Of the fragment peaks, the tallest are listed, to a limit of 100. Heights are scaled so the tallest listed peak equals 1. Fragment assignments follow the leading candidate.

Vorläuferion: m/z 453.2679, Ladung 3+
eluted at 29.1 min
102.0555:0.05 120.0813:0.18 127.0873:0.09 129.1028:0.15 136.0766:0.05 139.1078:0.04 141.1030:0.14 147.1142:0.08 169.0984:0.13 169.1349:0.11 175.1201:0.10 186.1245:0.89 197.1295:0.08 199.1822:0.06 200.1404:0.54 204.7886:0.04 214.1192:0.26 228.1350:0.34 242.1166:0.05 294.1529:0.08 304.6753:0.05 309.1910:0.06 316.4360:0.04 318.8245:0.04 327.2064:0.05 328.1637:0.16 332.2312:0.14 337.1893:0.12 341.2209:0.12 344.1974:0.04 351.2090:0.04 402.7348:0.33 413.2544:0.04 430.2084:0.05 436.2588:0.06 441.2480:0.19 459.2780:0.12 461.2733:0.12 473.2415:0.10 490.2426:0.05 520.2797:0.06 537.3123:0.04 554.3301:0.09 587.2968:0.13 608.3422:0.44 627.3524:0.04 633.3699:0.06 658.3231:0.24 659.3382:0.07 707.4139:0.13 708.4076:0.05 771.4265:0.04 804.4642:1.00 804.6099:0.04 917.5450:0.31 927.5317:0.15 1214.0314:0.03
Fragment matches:
| m/z | ion |
|---|---|
| 102.0555 | imm(E) |
| 120.0813 | imm(F) |
| 129.1028 | y(1)-H2O |
| 147.1142 | y(1) |
| 169.1349 | int PV-CO |
| 186.1245 | a(2) |
| 197.1295 | int PV |
| 200.1404 | int NI-CO |
| 214.1192 | b(2) |
| 228.1350 | int NI |
| 304.6753 | y(5)^2 |
| 327.2064 | int VNI |
| 328.1637 | b(3) |
| 332.2312 | y(3) |
| 341.2209 | int NIL |
| 344.1974 | int PVF |
| 402.7348 | y(7)^2 |
| 413.2544 | a(4) |
| 441.2480 | b(4) |
| 459.2780 | y(8)^2 |
| 461.2733 | y(4) |
| 473.2415 | int PVFE |
| 537.3123 | b(5)-NH3 |
| 554.3301 | b(5) |
| 608.3422 | y(5) |
| 633.3699 | b(6)-H2O |
| 707.4139 | y(6) |
| 804.4642 | y(7) |
| 917.5450 | y(8) |
Leading candidate: NVNILPVFEGKK
Match confidence: very strong
Modifications: none | Intensity explained: 75% | Bond coverage: 9 of 11 | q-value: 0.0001 | Neutral mass: 1356.782 Da

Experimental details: Organism(s): Desulfofundulus sp. TPOSR. The study asks which enzymes a newly isolated thermophilic sulfate reducer uses to oxidise methanol, since its methyl transferase operon is incomplete. Cells were grown with sulfate and methanol, ethanol or lactate as electron donor, in medium with or without cobalt and vitamin B12, and whole-cell proteomes were compared by label-free quantification. Recorded for this sample: strain: TPOSR (DSM 110707); genome: GCF_011393055.1; material: cells; treatment: lactate (20 mM) as electron donor; time: mid-exponential phase. Peptides were produced with trypsin as the protease. The measurements used Orbitrap Exploris 480 as the mass spectrometer and HCD for fragmentation.